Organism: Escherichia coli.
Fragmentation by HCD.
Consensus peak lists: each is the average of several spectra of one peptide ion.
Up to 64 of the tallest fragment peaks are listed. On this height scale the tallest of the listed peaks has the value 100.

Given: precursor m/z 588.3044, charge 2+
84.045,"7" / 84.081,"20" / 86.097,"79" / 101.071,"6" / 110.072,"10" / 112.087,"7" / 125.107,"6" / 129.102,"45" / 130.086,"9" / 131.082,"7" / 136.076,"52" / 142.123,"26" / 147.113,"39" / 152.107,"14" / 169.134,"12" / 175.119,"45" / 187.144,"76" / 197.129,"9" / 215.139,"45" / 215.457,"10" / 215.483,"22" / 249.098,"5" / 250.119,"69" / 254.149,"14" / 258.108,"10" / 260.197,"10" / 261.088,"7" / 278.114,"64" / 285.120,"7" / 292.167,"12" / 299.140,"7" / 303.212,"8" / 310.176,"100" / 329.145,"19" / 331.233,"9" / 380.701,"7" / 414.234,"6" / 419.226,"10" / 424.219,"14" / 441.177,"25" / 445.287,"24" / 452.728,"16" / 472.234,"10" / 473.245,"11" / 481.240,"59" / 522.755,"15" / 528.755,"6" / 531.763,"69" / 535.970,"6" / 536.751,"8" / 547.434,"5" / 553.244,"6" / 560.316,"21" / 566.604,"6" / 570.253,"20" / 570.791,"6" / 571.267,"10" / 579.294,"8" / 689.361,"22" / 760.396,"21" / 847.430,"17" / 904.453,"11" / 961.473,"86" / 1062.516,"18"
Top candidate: LTGGSAEN(+0.98)AAKR - fair; or LTGGSAEDAAKR - speculative
Peak labels, assuming the first:
84.045,"7" imm E-H2O / 84.081,"20" imm K-NH3 / 86.097,"79" imm L/I / 101.071,"6" unassigned / 110.072,"10" unassigned / 112.087,"7" imm R-NH3 / 125.107,"6" unassigned / 129.102,"45" unassigned / 130.086,"9" unassigned / 131.082,"7" unassigned / 136.076,"52" unassigned / 142.123,"26" unassigned / 147.113,"39" unassigned / 152.107,"14" unassigned / 169.134,"12" unassigned / 175.119,"45" y1 / 187.144,"76" a2 / 197.129,"9" b2-H2O / 215.139,"45" b2 / 215.457,"10" unassigned / 215.483,"22" unassigned / 249.098,"5" unassigned / 250.119,"69" unassigned / 254.149,"14" b3-H2O / 258.108,"10" internal-N(+0.98)AA / 260.197,"10" unassigned / 261.088,"7" unassigned / 278.114,"64" unassigned / 285.120,"7" unassigned / 292.167,"12" unassigned / 299.140,"7" unassigned / 303.212,"8" y2 / 310.176,"100" unassigned / 329.145,"19" unassigned / 331.233,"9" unassigned / 380.701,"7" y7++ / 414.234,"6" unassigned / 419.226,"10" unassigned / 424.219,"14" y8++ / 441.177,"25" unassigned / 445.287,"24" y4 / 452.728,"16" y9++ / 472.234,"10" y10-H2O++ / 473.245,"11" unassigned / 481.240,"59" y10++ / 522.755,"15" y11-H2O++ / 528.755,"6" unassigned / 531.763,"69" y11++ / 535.970,"6" unassigned / 536.751,"8" unassigned / 547.434,"5" unassigned / 553.244,"6" unassigned / 560.316,"21" y5 / 566.604,"6" unassigned / 570.253,"20" unassigned / 570.791,"6" unassigned / 571.267,"10" unassigned / 579.294,"8" parent-H2O++ / 689.361,"22" y6 / 760.396,"21" y7 / 847.430,"17" y8 / 904.453,"11" y9 / 961.473,"86" y10 / 1062.516,"18" y11